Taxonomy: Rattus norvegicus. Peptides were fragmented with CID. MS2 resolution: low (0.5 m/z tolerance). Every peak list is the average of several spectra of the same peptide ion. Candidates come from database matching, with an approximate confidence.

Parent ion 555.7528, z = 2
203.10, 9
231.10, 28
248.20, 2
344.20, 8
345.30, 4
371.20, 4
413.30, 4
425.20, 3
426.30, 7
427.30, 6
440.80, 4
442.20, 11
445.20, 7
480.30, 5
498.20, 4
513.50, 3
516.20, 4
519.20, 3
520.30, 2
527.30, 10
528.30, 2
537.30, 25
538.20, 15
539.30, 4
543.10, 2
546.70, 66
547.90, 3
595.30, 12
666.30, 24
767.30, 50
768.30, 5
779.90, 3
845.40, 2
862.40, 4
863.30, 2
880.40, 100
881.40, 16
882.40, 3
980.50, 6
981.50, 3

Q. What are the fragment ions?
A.
880.40,y8
546.70,p-H2O++
767.30,y7
231.10,b2
666.30,y6
881.40,y8 M+1
595.30,y5
203.10,a2
344.20,b3
445.20,b4
768.30,y7 M+1
480.30,y4
498.20,b5-H2O
516.20,b5
440.80,y8++
862.40,y8-H2O
248.20,y2
845.40,b8-H2O

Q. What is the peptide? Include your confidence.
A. TELTADCETK
Certainty: 0.99

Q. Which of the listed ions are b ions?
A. b2, b3, b4 and b5.